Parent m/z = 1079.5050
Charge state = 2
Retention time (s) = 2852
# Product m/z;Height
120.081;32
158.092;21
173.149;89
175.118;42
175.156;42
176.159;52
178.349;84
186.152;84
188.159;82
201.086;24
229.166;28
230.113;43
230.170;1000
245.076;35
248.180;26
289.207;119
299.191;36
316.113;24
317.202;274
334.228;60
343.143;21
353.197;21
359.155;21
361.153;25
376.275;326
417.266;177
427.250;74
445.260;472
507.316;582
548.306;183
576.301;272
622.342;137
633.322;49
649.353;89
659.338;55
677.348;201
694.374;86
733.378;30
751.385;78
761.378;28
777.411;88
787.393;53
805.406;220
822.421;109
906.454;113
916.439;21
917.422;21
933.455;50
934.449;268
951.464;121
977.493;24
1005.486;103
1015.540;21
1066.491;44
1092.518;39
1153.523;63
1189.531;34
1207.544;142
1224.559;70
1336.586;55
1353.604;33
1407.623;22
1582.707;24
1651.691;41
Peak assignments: 376.275 y1; 507.316 y2; 622.342 y3; 751.385 y4; 822.421 y5; 951.464 y6; 1066.491 y7; 1153.523 y8; 1224.559 y9; 1353.604 y10; 1582.707 y12; 317.202 b1; 445.260 b2; 576.301 b3; 677.348 b4; 805.406 b5; 934.449 b6; 1005.486 b7; 1092.518 b8; 1207.544 b9; 1336.586 b10; 1407.623 b11; 1651.691 b13; 733.378 y4-H2O; 933.455 y6-H2O; 427.250 b2-H2O; 659.338 b4-H2O; 787.393 b5-H2O; 916.439 b6-H2O; 917.422 b6-NH3; 1189.531 b9-H2O; 289.207 a1; 417.266 a2; 548.306 a3; 649.353 a4; 777.411 a5; 906.454 a6; 977.493 a7; 201.086 int EA; 230.113 int TQ; 245.076 int DE; 316.113 int DEA; 343.143 int QMT-H2O; 359.155 int TQE; 361.153 int QMT; 230.170 tag ion
Matches:
1. [+229.1629]-SQMTQEASDEAEDMK[+229.1629] [high, 99%]
Mods: a TMT 6/10/11-plex tag on the N-terminus and a TMT 6/10/11-plex tag on K15 | Elemental formula: C81[13C]8H146N20[15N]2O35S2 | Intensity explained: 87% | Bonds covered: 14 of 14 | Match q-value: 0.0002

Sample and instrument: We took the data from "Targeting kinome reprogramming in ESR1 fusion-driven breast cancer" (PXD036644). Organisms in this study: Homo sapiens and Mus musculus. Sample conditions: material: patient-derived xenograft tumor; clinical group: ER-positive breast cancer; fraction: 05. Protease: trypsin. Acquisition: HCD on LTQ Orbitrap.